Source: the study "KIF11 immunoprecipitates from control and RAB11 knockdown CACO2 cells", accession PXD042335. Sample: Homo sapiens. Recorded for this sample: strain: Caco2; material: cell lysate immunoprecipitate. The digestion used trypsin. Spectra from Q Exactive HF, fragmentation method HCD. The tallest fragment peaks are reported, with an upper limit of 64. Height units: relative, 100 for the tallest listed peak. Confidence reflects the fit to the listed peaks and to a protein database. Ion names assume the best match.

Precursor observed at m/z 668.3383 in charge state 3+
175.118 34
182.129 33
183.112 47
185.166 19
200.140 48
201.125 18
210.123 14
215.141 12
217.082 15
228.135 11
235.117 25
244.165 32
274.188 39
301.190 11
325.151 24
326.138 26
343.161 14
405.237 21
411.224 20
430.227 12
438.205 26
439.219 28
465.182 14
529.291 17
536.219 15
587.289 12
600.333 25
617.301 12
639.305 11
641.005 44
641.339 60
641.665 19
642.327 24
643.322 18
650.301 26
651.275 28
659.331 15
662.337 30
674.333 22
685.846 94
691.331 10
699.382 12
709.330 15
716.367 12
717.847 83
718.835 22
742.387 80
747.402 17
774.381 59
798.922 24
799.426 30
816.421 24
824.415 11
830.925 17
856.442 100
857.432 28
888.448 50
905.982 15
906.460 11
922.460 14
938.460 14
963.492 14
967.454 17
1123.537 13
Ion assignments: 856.442 is b8, 685.846 is y12-CH4SO^2+, 717.847 is y12^2+, 742.387 is y13-CH4SO^2+, 774.381 is y13^2+, 888.448 is y15^2+, 200.140 is a2, 274.188 is y2, 175.118 is y1, 662.337 is p-H2O^3+, 799.426 is y14-CH4SO^2+ isotope, 439.219 is b4-NH3, 326.138 is b3-NH3, 642.327 is y11-CH4SO^2+, 798.922 is y14-CH4SO^2+, 325.151 is b3-H2O, 674.333 is y11^2+, 830.925 is y14^2+, 709.330 is y12-NH3^2+, 210.123 is b2-H2O, 343.161 is b3, 716.367 is y6, 228.135 is b2
Interpretation: QVDLLSAEQM[Oxidation]RQNAEVR - 0.99
PTMs: oxidation on M10
Chemical formula: C81H139N27O30S
Monoisotopic mass: 2001.9902 Da
Error: +1.4 ppm
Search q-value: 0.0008
Taxon: Homo sapiens
Neutral mass: 2001.993 Da
Residues whose order the peaks leave open: Q1-V2, A7-E8, Q9-R11, Q12-E15